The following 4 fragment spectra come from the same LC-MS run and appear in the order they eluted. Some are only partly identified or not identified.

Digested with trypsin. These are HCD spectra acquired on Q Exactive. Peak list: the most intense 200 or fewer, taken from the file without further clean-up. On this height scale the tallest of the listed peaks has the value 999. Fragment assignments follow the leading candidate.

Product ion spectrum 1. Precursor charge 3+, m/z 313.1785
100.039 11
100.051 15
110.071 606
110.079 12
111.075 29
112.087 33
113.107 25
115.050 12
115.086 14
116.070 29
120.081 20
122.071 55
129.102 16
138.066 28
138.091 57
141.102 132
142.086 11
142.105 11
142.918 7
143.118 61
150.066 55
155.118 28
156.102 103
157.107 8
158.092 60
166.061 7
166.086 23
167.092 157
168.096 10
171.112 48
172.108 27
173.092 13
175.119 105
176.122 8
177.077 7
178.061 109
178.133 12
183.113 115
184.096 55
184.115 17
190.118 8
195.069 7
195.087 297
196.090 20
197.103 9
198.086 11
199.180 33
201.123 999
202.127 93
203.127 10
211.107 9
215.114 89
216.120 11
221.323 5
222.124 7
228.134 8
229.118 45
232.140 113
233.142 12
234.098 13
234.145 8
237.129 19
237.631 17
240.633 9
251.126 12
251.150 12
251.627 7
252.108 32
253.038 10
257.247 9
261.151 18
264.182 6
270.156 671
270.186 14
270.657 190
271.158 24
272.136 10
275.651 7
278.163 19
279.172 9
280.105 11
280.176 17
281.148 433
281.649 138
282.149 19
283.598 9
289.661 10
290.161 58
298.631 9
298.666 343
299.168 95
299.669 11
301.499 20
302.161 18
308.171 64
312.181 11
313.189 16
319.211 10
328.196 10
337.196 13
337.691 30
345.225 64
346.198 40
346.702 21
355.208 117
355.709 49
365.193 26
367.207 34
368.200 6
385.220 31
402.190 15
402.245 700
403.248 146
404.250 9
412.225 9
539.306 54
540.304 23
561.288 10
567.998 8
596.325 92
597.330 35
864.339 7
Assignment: no confident match

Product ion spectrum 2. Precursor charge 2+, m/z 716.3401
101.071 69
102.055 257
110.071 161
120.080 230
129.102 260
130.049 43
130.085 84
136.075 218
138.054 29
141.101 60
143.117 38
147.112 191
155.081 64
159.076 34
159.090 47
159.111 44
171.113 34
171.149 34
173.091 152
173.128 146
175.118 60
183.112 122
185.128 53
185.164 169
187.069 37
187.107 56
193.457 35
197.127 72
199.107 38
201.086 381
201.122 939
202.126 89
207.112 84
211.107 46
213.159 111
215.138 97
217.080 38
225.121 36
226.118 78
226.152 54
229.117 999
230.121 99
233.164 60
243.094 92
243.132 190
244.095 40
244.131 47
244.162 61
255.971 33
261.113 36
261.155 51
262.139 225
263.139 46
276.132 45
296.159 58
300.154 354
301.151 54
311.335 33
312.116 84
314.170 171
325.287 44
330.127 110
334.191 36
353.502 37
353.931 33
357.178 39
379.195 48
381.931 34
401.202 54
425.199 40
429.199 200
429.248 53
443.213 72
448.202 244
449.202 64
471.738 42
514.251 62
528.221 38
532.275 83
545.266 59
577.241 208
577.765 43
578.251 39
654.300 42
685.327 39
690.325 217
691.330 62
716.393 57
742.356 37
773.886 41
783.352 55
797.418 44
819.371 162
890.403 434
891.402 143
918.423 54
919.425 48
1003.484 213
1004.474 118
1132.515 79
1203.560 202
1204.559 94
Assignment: unidentified

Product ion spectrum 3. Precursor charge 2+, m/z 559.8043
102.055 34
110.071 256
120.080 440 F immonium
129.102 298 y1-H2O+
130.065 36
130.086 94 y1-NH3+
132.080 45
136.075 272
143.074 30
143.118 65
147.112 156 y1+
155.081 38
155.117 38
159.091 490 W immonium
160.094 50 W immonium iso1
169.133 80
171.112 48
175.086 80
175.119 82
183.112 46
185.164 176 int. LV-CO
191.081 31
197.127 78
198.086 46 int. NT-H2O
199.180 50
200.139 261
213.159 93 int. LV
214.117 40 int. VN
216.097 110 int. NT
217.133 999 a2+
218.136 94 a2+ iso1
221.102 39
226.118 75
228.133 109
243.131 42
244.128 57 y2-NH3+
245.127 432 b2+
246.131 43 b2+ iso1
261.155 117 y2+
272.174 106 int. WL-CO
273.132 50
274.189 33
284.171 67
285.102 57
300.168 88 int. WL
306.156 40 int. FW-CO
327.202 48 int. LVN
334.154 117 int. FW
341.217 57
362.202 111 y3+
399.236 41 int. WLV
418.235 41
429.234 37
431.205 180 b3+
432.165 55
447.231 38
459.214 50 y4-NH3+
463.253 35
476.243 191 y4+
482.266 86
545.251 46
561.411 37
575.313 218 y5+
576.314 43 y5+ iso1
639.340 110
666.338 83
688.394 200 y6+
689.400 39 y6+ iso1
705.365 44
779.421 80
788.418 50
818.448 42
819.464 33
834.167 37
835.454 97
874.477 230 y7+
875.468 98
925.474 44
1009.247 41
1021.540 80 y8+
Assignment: PFWLVNTNK (99%)
Matched intensity: 63%

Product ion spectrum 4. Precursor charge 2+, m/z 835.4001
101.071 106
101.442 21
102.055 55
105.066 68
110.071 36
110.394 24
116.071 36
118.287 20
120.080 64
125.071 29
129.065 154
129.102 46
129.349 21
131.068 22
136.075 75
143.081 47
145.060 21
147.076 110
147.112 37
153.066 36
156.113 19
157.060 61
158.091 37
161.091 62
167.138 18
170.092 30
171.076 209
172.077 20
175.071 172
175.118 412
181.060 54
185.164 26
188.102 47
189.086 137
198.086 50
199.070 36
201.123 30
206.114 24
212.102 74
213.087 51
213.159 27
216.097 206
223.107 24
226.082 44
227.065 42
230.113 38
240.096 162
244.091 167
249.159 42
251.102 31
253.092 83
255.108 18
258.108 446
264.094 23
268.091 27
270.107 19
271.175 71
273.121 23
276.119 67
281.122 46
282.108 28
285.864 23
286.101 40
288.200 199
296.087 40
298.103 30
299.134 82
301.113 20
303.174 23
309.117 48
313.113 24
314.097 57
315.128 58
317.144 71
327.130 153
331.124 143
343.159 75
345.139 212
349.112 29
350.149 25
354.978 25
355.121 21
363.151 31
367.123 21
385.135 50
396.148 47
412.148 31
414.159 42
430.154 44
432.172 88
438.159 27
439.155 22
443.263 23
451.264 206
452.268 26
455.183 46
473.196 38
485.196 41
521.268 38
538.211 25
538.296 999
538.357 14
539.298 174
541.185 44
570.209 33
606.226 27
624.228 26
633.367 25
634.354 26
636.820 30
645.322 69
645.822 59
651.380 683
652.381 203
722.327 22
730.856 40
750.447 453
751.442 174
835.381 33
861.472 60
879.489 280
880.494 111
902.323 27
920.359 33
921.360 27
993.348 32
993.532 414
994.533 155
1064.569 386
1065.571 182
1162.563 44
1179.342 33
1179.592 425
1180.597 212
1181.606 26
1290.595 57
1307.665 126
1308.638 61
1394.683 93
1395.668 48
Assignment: unknown